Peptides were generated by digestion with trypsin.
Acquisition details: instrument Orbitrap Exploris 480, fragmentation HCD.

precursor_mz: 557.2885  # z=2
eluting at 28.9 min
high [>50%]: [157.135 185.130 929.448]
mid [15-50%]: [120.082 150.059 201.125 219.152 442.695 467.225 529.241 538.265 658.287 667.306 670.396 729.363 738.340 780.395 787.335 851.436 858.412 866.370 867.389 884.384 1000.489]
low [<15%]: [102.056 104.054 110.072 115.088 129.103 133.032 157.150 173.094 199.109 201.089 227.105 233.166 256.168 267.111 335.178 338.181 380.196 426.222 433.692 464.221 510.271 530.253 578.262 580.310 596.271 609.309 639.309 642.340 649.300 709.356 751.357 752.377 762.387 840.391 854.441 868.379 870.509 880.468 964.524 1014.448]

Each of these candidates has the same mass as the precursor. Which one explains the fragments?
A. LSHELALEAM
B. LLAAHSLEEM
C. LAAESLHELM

Final answer: C, LAAESLHELM.

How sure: 99%
Ions assigned: 157.135 (a2); 185.130 (b2); 929.448 (y8); 201.125 (SL internal); 1000.489 (y9); 529.241 (y4); 150.059 (y1); 851.436 (b8); 729.363 (y6); 858.412 (y7); 110.072 (imm. H); 267.111 (HE internal); 102.056 (imm. E); 380.196 (LHE internal); 256.168 (b3); 104.054 (imm. M); 201.089 (AE internal); 426.222 (b8²⁺); 642.340 (y5); 840.391 (y7-H2O); 964.524 (b9); 173.094 (AE-CO internal)